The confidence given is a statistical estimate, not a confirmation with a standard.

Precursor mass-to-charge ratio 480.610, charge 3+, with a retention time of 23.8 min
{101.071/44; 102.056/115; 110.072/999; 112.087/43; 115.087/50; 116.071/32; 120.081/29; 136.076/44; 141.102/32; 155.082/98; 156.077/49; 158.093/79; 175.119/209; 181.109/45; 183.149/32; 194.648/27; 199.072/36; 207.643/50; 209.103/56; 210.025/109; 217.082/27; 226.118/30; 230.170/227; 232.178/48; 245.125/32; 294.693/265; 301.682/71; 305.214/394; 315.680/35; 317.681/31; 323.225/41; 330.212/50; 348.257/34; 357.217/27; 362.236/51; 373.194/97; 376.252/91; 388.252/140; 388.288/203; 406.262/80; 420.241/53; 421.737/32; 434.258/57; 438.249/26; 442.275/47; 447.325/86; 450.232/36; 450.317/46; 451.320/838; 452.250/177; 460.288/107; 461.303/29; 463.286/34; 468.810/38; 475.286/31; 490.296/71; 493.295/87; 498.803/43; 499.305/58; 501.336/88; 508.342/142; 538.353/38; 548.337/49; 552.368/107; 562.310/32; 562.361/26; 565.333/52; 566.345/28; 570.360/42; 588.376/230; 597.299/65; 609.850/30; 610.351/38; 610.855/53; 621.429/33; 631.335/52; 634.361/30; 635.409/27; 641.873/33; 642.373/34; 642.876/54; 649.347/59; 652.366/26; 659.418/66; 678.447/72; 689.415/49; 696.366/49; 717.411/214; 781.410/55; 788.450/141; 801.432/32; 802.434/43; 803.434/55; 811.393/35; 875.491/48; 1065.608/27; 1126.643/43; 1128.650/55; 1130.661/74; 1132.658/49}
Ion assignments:
451.320  y1
588.376  y2
294.693  y2(2+)
659.418  y3
330.212  y3(2+)
875.491  y5
438.249  y5(2+)
452.250  b1
565.333  b2
652.366  b3
781.410  b4
501.336  b2-CH4SO
634.361  b3-H2O
717.411  b4-CH4SO
788.450  b5-CH4SO
102.056  imm E
110.072  imm H
305.214  tag ion
Matches:
1. [TMTpro]-M[Oxidation]ISEAHK[TMTpro]: very high, 99%
Mods: a TMTpro tag on the N-terminus, oxidation on M1 and a TMTpro tag on K7
Chemical formula: C50[13C]14H108N12[15N]4O18S
Calculated mass: 1438.8099 Da
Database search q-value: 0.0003
Neutral mass: 1438.808 Da

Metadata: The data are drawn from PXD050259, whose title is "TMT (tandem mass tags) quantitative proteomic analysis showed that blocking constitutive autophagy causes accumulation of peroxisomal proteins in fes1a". The sample originates from Arabidopsis thaliana. The sample: material: seedlings; medium: MS solid medium. Digestion protease: trypsin. Instrument: Q Exactive HF; fragmentation: HCD.